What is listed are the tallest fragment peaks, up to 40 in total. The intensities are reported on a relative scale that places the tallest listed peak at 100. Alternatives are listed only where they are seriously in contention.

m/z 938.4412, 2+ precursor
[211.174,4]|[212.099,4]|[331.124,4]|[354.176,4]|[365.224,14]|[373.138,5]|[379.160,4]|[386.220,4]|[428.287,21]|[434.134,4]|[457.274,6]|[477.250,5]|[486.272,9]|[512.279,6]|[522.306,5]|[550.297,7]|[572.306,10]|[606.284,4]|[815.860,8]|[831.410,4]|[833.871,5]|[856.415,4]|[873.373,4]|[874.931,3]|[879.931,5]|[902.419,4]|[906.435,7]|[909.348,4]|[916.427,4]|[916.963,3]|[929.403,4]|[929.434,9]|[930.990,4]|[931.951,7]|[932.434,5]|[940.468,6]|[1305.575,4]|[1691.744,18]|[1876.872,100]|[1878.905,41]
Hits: {"LAHDLNM(+15.99)YADFGPGPNK": "90%"}
Formula: C83H122N22O26S; Bonds covered: 5 of 16; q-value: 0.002; Protein match: Protein CWH43 (CWH43, P25618); Precursor neutral mass: 1874.868 Da; Residues whose order the peaks leave open: L1-A2, H3-L5, N6-Y8, D10-G12, P13-K17
Annotation: 512.279 y5, 522.306 a5, 550.297 b5, 831.410 y8, 873.373 y16-NH3(2+), 902.419 y9, 906.435 parent-CH4SO(2+), 929.434 parent-H2O(2+), 1691.744 y15

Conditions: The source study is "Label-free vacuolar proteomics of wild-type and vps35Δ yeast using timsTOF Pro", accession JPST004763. Taxon: Saccharomyces cerevisiae. Sample conditions: strain: BY4741; material: isolated vacuoles; genotype: vps35 deletion; time: stationary phase. The proteins were cleaved with trypsin. Instrument for these spectra: timsTOF Pro.